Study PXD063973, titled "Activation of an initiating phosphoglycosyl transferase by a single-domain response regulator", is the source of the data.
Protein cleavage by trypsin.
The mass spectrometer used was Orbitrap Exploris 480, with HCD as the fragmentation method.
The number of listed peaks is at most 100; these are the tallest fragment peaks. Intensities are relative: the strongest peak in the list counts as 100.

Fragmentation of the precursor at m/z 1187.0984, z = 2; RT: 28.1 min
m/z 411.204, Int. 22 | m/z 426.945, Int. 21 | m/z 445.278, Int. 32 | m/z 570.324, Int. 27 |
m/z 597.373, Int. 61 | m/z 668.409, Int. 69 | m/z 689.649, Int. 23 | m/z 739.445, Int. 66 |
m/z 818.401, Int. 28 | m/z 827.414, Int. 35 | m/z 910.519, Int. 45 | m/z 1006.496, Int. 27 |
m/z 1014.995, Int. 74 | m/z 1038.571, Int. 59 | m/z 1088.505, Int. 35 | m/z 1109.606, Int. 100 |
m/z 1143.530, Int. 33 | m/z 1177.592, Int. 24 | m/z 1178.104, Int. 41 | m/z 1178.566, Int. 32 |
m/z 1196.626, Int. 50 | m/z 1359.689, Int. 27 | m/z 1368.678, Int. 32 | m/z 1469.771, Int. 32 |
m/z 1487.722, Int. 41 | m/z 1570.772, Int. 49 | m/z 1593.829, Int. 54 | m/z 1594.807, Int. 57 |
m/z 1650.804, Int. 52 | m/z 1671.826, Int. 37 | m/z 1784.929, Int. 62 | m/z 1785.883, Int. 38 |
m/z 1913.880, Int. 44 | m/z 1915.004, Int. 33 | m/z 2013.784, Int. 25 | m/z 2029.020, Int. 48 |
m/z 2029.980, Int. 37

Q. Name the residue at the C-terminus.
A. Valine, V.

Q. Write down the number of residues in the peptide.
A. It has 23 residues.

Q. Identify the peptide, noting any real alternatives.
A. LLRDVAAGNQASGDTTTLEDLNV
Estimated confidence: very strong
Other contenders: -

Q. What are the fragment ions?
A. 597.373 b5, 668.409 b6, 739.445 b7, 910.519 b9, 1038.571 b10, 1109.606 b11, 1196.626 b12, 1368.678 b14, 1570.772 b16, 1671.826 b17, 1784.929 b18, 1014.995 b20(2+), 827.414 b17-H2O(2+), 1006.496 b20-NH3(2+), 1178.104 prec-H2O(2+), 1178.566 prec-NH3(2+)

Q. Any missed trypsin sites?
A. Missed sites: 1, after R3.